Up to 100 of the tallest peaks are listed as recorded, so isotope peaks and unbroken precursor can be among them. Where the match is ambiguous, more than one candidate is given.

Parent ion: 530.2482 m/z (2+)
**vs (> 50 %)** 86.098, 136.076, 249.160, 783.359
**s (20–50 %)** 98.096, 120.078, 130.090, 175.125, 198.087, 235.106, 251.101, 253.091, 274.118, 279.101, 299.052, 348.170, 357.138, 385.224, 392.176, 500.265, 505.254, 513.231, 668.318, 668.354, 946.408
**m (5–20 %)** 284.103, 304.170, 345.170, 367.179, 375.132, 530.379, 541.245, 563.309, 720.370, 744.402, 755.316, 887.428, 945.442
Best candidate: IYDYLC[Carbamidomethyl]GR
How sure: 99%
Mods: carbamidomethylation on C6 | Chemical formula: C47H70N12O14S | Monoisotopic mass: 1058.4855 Da | Precursor error: -3.5 ppm | Order not shown by the fragments: C6-R8
Peak assignments: 136.08: immonium Y | 783.36: y6 | 86.10: immonium L/I | 249.16: a2 | 668.32: b5 | 946.41: y7 | 505.25: y4 | 392.18: b3

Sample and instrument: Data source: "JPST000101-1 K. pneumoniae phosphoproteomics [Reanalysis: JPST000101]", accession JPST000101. The sample was prepared from Klebsiella pneumoniae. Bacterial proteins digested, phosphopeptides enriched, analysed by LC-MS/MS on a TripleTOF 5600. Experimental condition: extract: phosphopeptide enrichment. The sample was digested using trypsin. Measured on TripleTOF 5600.